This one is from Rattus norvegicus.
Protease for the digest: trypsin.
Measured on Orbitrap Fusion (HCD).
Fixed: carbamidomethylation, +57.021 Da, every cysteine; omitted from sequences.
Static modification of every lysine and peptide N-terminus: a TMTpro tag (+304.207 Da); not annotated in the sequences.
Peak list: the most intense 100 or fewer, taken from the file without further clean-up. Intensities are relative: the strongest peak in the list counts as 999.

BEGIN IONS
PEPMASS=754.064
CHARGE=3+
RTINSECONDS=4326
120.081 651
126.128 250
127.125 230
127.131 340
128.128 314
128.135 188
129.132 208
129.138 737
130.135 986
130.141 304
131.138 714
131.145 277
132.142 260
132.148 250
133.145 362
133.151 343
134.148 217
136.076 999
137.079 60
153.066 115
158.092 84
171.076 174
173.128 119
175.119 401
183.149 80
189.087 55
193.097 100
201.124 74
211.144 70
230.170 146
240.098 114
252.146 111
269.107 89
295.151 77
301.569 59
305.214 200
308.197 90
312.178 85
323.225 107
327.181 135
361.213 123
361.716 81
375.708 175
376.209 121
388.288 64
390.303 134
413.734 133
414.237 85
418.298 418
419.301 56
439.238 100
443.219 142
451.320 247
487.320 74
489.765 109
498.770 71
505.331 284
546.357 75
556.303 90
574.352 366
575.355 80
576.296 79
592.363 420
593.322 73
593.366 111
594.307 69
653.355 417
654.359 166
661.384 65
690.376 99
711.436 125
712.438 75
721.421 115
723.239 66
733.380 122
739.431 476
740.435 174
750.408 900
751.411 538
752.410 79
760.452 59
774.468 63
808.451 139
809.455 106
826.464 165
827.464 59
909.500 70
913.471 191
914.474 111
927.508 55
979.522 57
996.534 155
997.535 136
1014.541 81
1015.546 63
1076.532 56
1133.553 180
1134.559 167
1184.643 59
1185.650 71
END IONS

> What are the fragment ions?
175.119 is y1 +R, 312.178 is y2 +H, 443.219 is y3 +M, 556.303 is y4 +I, 653.355 is y5 +P, 327.181 is y5^2, 750.408 is y6 +P, 375.708 is y6^2, 913.471 is y7 +Y, 1076.532 is y8 +Y, 1133.553 is y9 +G, 418.298 is b1 +L, 505.331 is b2 +S, 592.363 is b3 +S, 739.431 is b4 +F, 826.464 is b5 +S, 927.508 is b6 +T, 1014.541 is b7 +S, 1184.643 is b9 +LG, 158.092 is y1-NH3, 295.151 is y2-NH3, 733.380 is y6-NH3, 487.320 is b2-H2O, 574.352 is b3-H2O, 721.421 is b4-H2O, 808.451 is b5-H2O, 909.500 is b6-H2O, 996.534 is b7-H2O, 390.303 is a1, 711.436 is a4, 171.076 is internal-ST-H2O, 173.128 is internal-SL-CO, 183.149 is internal-PI-CO, 189.087 is internal-ST, 201.124 is internal-SL, 211.144 is internal-PI, 269.107 is internal-MH, 308.197 is internal-PPI, 439.238 is internal-PPIM, 576.296 is internal-PPIMH, 120.081 is F immonium, 136.076 is Y immonium, 305.214 is cleaved tag, 126.128 is reporter, 127.125 is reporter, 127.131 is reporter, 128.128 is reporter, 128.135 is reporter, 129.132 is reporter, 129.138 is reporter, 130.135 is reporter, 130.141 is reporter, 131.138 is reporter, 131.145 is reporter, 132.142 is reporter, 132.148 is reporter, 133.145 is reporter, 133.151 is reporter, 134.148 is reporter, 137.079 is Y immonium 13C, 376.209 is y6^2 13C, 419.301 is b1 13C, 575.355 is b3-H2O 13C, 593.366 is b3 13C, 654.359 is y5 13C, 712.438 is a4 13C, 740.435 is b4 13C, 751.411 is y6 13C, 752.410 is y6 13C2, 809.455 is b5-H2O 13C, 827.464 is b5 13C, 914.474 is y7 13C, 997.535 is b7-H2O 13C, 1015.546 is b7 13C, 1134.559 is y9 13C, 1185.650 is b9 13C

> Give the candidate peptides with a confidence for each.
LSSFSTSLGYYPPIMHR - very strong

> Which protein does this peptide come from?
NADH-ubiquinone oxidoreductase chain 5 (Mt-nd5, P11661), residues 518 to 534; the same sequence is also encoded elsewhere (other genes: 1).

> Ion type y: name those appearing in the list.
y1, y2, y3, y4, y5, y6, y7, y8 and y9.

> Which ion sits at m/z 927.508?
m/z 927.508 is due to b6, that is, the first 6 residues (LSSFST), charge 1+.

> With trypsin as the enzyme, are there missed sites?
No missed sites.